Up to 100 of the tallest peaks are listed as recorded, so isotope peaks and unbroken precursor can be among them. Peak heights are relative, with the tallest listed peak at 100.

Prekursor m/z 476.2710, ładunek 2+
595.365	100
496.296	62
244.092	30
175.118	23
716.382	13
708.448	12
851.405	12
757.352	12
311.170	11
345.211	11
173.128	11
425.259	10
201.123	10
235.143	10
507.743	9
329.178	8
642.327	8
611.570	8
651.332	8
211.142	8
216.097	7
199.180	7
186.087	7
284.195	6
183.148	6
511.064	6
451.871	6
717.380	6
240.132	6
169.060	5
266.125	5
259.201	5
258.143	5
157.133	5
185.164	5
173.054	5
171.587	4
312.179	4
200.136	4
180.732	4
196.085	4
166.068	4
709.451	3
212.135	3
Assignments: 595.37 -> y5 | 496.30 -> y4 | 244.09 -> b3 | 175.12 -> y1 | 708.45 -> y6 | 425.26 -> y3 | 216.10 -> a3 | 284.20 -> internal-AIV | 173.05 -> b2 | 312.18 -> y2 | 709.45 -> y6 isotope
Peptide: GDAIVALHR [99%]
PTMs: none
Calculated mass: 950.5298 Da
Mass error: -2.4 ppm
Intensity explained: 53%
Backbone bonds with an ion: 7 of 8
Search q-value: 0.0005
Protein: Pyruvate kinase (MAH20.13, Q9FNN1)

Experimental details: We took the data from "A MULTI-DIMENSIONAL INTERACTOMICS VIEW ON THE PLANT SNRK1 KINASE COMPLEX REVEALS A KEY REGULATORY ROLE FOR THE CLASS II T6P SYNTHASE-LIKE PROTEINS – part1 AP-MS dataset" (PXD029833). Taxonomy: Arabidopsis thaliana. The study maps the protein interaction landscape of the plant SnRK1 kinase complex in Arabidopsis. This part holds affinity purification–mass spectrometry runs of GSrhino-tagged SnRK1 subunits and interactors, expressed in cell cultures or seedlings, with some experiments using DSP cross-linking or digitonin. Protease for the digest: trypsin.